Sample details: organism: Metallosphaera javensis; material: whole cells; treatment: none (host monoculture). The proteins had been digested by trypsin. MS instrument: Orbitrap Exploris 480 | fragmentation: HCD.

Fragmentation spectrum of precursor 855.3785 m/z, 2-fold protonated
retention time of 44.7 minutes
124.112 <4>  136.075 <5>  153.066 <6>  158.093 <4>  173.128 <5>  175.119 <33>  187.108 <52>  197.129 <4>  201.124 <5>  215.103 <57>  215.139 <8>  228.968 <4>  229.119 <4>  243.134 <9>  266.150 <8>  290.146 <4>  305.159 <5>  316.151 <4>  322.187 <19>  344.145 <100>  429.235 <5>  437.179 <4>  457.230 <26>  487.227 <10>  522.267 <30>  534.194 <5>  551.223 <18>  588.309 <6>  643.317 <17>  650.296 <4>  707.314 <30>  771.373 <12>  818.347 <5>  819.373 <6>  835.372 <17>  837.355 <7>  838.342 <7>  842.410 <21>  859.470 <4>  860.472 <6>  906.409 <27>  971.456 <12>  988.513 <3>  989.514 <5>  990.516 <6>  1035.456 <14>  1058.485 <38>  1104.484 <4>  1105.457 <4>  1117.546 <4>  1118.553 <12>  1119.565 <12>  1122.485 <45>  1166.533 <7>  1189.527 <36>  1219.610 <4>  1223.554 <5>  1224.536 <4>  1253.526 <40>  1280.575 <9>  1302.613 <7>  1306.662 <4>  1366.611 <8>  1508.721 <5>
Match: DVEIMSEAQGVNM[Oxidation]DR [0.99]
Modified residues: oxidation on M13
Chemical formula: C67H112N20O28S2
Theoretical neutral mass: 1708.7396 Da
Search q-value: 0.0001
Order not fixed by the main ion series: D1-V2
Fragment annotation: 158.093 -> y1-17, 175.119 -> y1, 187.108 -> a2, 201.124 -> VE-28 internal, 215.103 -> b2, 215.139 -> EI-28 internal, 229.119 -> VE internal, 243.134 -> EI internal, 290.146 -> y2, 316.151 -> a3, 344.145 -> b3, 429.235 -> a4, 437.179 -> y3, 457.230 -> b4, 487.227 -> y4-64, 534.194 -> y4-17, 551.223 -> y4, 643.317 -> y6-64, 650.296 -> y5, 707.314 -> y6, 771.373 -> y7-64, 818.347 -> y7-17, 835.372 -> y7, 842.410 -> y8-64, 906.409 -> y8, 971.456 -> y9-64, 1035.456 -> y9, 1058.485 -> y10-64, 1104.484 -> y10-18, 1105.457 -> y10-17, 1122.485 -> y10, 1189.527 -> y11-64, 1253.526 -> y11, 1302.613 -> y12-64, 1366.611 -> y12